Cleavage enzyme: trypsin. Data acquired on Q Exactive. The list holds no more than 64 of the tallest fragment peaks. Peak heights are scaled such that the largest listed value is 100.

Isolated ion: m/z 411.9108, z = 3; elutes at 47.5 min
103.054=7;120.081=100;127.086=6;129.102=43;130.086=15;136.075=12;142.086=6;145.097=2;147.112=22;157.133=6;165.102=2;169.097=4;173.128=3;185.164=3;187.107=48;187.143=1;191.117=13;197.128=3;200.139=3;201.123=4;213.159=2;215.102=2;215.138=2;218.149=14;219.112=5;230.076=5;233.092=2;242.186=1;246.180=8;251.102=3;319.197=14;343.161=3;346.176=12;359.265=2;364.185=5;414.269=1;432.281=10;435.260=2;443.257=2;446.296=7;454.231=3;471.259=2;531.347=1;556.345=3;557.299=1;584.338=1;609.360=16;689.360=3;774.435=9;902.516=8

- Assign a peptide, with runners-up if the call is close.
  1. FALKDNILTAK (firm)

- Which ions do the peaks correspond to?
  y1 = 147.112, y2 = 218.149, y3 = 319.197, y4 = 432.281, y7 = 774.435, b2 = 219.112, b6 = 689.360, y1-H2O = 129.102, y1-NH3 = 130.086, y2-H2O = 200.139, y2-NH3 = 201.123, y4-H2O = 414.269, a2 = 191.117, internal LT-CO = 187.143, internal LT-H2O = 197.128, internal LT = 215.138, internal DN = 230.076, internal LK = 242.186, internal DNI = 343.161, internal LKDN = 471.259, imm. F = 120.081

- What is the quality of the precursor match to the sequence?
  The theoretical value, m/z 411.9116, yields a relative error of -1.9 ppm.

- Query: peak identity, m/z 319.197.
  The ion observed at m/z 319.197 is y3. It represents the last 3 residues (TAK), charge 1+.